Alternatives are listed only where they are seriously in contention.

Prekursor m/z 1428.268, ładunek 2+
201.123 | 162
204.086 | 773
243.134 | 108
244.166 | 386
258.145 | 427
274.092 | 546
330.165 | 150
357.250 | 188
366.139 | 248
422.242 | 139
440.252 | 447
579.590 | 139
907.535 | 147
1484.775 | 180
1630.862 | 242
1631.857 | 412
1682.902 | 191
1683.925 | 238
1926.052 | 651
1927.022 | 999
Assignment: SLGLSLEETPVVFENVSFHQATILPK
ID confidence: 90%
Mods: none | Chemical formula: C131H207N31O40 | Calculated monoisotopic mass: 2854.5117 Da | Matched intensity: 47% | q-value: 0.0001 | Order taken from the database: S1-L2, L4-T9, P10-V12, F13-F18, H19-I23, P25-K26
Peaks accounted for: 1926.052 [y17], 440.252 [b5-H2O], 258.145 [b3], 1631.857 [y14 isotope], 244.166 [y2], 1630.862 [y14], 357.250 [y3], 201.123 [b2], 330.165 [int. SLE], 907.535 [y8]

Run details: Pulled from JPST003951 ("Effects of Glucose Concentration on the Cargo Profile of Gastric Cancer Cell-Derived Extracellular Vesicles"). Sampled organism(s): Mus musculus. Conditions of this sample: strain: GAN-KP gastric cancer cells; material: extracellular vesicles from conditioned medium. Proteolytic enzyme: trypsin. Note that the instrument was Q Exactive.